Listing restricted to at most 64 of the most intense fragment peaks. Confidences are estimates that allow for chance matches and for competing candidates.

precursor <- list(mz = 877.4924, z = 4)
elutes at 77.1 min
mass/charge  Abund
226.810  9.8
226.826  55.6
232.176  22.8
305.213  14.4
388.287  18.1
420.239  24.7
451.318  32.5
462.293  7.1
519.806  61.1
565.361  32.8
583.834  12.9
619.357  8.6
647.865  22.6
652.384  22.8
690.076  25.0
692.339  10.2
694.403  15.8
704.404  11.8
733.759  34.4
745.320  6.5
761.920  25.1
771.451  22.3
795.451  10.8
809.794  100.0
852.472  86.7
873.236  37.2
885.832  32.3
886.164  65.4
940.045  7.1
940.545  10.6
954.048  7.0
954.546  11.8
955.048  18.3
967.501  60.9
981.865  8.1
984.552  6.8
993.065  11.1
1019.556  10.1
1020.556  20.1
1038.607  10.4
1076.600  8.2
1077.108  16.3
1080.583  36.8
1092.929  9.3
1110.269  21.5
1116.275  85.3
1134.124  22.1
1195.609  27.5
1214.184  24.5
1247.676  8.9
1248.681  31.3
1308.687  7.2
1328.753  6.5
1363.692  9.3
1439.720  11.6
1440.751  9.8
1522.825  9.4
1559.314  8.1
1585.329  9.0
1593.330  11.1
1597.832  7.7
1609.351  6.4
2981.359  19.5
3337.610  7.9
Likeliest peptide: (+304.21)-DAK(+304.21)DQAGIDK(+304.21)IMIDLDGTENK(+304.21) - 0.99
Modifications: a TMTpro tag on the N-terminus, a TMTpro tag on K3, a TMTpro tag on K10 and a TMTpro tag on K21
Molecular formula: C127[13C]28H260N30[15N]8O49S
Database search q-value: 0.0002
Assigned peaks: tag ion (305.213), b1 (420.239), y1 (451.318), b3++ (462.293), b4++ (519.806), y2 (565.361), b5++ (583.834), b6++ (619.357), b7++ (647.865), b10+++ (652.384), b11+++ (690.076), y3 (694.403), b8++ (704.404), b12+++ (733.759), b9++ (761.920), b13+++ (771.451), y4 (795.451), b14+++ (809.794), y5 (852.472), parent-NH3++++ (873.236), b16+++ (885.832), b16+++ isotope (886.164), y6 (967.501), y12-NH3++ (984.552), y12++ (993.065), b20+++ (1019.556), b4 (1038.607), y7 (1080.583), y8 (1195.609), b14++ (1214.184), y9 (1308.687), y10 (1439.720), b9 (1522.825)

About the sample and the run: For digestion, trypsin was used. Instrument for these spectra: Orbitrap Fusion Lumos.